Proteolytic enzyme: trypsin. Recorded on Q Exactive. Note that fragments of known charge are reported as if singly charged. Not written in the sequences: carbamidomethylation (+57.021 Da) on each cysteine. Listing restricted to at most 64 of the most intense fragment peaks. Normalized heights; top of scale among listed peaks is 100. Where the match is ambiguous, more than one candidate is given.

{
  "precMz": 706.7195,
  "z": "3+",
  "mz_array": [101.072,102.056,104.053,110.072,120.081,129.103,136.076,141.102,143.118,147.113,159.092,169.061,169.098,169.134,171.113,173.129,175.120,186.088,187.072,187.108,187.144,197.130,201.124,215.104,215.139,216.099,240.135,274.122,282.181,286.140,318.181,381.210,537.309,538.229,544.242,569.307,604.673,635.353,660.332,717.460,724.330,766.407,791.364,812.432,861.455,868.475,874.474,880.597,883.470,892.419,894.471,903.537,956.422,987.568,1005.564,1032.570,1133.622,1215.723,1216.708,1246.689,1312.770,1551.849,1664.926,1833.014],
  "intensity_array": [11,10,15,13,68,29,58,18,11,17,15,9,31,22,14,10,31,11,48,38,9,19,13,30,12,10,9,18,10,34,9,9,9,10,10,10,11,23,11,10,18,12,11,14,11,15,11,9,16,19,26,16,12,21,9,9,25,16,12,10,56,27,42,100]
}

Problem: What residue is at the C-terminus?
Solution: Lysine, written K.

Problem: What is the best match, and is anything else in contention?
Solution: EGVPALGTFITEGESLTLRK (secure, 99%)

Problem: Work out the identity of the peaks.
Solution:
m/z 102.056: a1
m/z 120.081: imm(F)
m/z 129.103: y1-H2O
m/z 147.113: y1
m/z 169.061: b2-H2O
m/z 187.072: b2
m/z 282.181: internal PAL
m/z 286.140: b3
m/z 717.460: y6
m/z 868.475: y16++
m/z 903.537: y8
m/z 1032.570: y9
m/z 1133.622: y10
m/z 1246.689: y11
m/z 1551.849: y14
m/z 1664.926: y15
m/z 1833.014: y17